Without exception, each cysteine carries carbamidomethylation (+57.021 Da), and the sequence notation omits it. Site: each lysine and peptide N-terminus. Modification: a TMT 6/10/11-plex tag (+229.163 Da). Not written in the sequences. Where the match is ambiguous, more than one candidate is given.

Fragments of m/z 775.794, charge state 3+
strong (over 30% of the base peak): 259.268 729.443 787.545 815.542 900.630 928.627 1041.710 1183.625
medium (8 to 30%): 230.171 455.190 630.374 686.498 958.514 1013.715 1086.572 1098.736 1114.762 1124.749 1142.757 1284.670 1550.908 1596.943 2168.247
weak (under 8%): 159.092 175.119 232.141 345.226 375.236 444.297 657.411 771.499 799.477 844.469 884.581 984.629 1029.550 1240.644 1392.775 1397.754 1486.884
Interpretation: VKEILTPGANDVWVIGR
Confidence: 0.99
Other contenders: nothing close
Mods: only the fixed ones | Calculated mass: 2324.3622 Da | Protein: Ribosome maturation factor RimM (rimM, O31740) | Stretches of unproven order: V1-K2
Identified fragments:
- 159.092: W immonium
- 175.119: y1
- 230.171: cleaved tag
- 232.141: y2
- 345.226: y3
- 444.297: y4
- 455.190: internal PGAND
- 630.374: y5
- 686.498: b2
- 729.443: y6
- 787.545: a3
- 815.542: b3
- 844.469: y7
- 900.630: a4
- 928.627: b4
- 958.514: y8
- 1013.715: a5
- 1029.550: y9
- 1041.710: b5
- 1086.572: y10
- 1114.762: a6
- 1124.749: b6-H2O
- 1142.757: b6
- 1183.625: y11
- 1284.670: y12
- 1397.754: y13
- 1596.943: b11

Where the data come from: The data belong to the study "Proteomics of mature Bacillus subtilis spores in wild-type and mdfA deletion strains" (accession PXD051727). Sample: Bacillus subtilis PY79. Conditions of this sample: strain: PY79; material: mature spores; extract: high pH reversed-phase peptide fraction; fraction: 7. The digestion used trypsin. MS used: Orbitrap Fusion.